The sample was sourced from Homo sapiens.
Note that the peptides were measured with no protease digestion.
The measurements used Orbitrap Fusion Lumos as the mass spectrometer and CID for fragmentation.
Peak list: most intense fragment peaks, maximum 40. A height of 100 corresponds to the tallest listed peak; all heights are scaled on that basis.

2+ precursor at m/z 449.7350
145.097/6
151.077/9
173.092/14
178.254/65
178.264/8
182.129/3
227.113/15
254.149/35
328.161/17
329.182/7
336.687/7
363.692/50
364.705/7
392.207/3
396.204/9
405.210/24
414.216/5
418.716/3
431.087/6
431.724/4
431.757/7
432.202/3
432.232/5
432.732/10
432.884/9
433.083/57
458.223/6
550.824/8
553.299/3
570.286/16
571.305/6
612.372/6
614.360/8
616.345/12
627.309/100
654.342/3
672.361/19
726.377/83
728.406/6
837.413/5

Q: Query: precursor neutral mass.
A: Mass (neutral) 897.455 Da, computed as (m/z − 1.00728) × 2.

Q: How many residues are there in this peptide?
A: 9 residues.

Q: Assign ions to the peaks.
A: 227.113: y_2 +HA, 328.161: y_3 +T, 570.286: y_5 +EI, 627.309: y_6 +G, 726.377: y_7 +V, 363.692: y_7++, 414.216: y_8++ +T, 173.092: b_2 +AT, 329.182: b_4 +VG, 458.223: b_5 +E, 571.305: b_6 +I, 672.361: b_7 +T, 405.210: b_8++ +H, 254.149: b_3-H2O, 553.299: b_6-H2O, 654.342: b_7-H2O, 396.204: b_8-H2O++, 145.097: a_2

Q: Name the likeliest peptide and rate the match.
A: ATVGEITHA (confident)

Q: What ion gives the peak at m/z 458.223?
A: mz=458.223; ion=b_5; description=the first 5 residues (ATVGE), charge 1+

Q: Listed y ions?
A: y2, y3, y5, y6, y7 and y8.

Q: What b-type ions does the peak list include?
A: b2, b4, b5, b6, b7 and b8.

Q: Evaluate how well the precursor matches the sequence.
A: The m/z calculates to 449.7351, so the error is -0.2 ppm.